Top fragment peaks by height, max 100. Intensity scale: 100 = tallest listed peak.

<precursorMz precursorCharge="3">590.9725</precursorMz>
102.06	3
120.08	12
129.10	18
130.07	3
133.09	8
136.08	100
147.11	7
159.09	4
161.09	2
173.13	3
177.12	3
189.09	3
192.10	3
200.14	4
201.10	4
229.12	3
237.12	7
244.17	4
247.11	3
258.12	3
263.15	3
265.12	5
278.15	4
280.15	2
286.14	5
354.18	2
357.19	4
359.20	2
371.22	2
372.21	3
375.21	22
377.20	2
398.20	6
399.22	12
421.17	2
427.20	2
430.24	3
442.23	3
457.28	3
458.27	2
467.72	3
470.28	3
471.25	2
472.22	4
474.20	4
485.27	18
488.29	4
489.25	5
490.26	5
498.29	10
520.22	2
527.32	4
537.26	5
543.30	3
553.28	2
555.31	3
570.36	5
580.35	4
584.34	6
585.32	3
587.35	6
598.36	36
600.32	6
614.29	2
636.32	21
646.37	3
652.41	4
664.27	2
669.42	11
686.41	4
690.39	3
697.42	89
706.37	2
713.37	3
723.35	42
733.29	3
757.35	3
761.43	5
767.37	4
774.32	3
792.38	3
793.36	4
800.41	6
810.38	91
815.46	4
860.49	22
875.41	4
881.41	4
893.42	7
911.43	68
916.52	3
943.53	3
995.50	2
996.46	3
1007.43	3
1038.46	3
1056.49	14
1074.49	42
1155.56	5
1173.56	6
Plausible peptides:
1. AKGDILVYTSSFNPMK (confidence 99%)
Modifications: none | Calculated monoisotopic mass: 1769.9022 Da | Matched intensity: 74% | Bond coverage: 12 of 15 | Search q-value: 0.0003 | Source protein: Glutathione reductase (E5676_scaffold434G002600, A0A5A7U178)
Labelled peaks:
120.08 imm(F)
129.10 y1-H2O
136.08 imm(Y)
147.11 y1
161.09 internal TS-CO
189.09 internal TS
200.14 b2
229.12 internal DI
237.12 internal YT-CO
247.11 internal YT-H2O
265.12 internal YT
278.15 y2
354.18 b4-H2O
375.21 y3
399.22 internal GDIL
472.22 y4-NH3
485.27 b5
489.25 y4
570.36 a6
580.35 b6-H2O
598.36 b6
636.32 y5
697.42 b7
723.35 y6
792.38 y7-H2O
793.36 y7-NH3
810.38 y7
860.49 b8
893.42 y8-H2O
911.43 y8
943.53 b9-H2O
1056.49 y9-H2O
1074.49 y9
1155.56 y10-H2O
1173.56 y10

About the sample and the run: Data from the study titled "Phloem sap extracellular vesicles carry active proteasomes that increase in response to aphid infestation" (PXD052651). Sample: Cucumis melo var. momordica. Recorded for this sample: material: phloem sap extracellular vesicles. Digestion was done with trypsin. Instrument = TripleTOF 5600.